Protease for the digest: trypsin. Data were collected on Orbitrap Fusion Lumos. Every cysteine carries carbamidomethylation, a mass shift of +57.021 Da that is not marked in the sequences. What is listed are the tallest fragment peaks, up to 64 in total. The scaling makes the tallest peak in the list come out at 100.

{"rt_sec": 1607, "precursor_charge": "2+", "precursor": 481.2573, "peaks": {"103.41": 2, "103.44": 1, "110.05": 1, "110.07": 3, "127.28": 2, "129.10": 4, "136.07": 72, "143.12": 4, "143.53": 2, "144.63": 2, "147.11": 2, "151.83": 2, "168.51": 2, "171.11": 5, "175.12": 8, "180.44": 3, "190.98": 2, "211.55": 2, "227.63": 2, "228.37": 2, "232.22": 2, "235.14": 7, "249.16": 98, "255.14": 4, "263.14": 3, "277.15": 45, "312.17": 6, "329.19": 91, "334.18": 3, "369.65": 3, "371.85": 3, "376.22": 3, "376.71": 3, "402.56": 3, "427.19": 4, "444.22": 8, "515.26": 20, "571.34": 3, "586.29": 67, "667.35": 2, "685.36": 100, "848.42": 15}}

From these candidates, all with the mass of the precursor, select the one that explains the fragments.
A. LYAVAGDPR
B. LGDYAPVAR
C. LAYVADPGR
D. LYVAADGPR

(D)
The b and y ions that match come to 6 for A, 3 for B, 5 for C and 9 for D.

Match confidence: 0.99
Fragment annotation: 136.07 -> imm Y | 143.12 -> internal-VA-CO | 171.11 -> internal-VA | 175.12 -> y1+ | 235.14 -> internal-YV-CO | 249.16 -> a2+ | 255.14 -> y2-NH3+ | 263.14 -> internal-YV | 277.15 -> b2+ | 312.17 -> y3-NH3+ | 329.19 -> y3+ | 334.18 -> y7-H2O++ | 376.22 -> b3+ | 427.19 -> y4-NH3+ | 444.22 -> y4+ | 515.26 -> y5+ | 586.29 -> y6+ | 667.35 -> y7-H2O+ | 685.36 -> y7+ | 848.42 -> y8+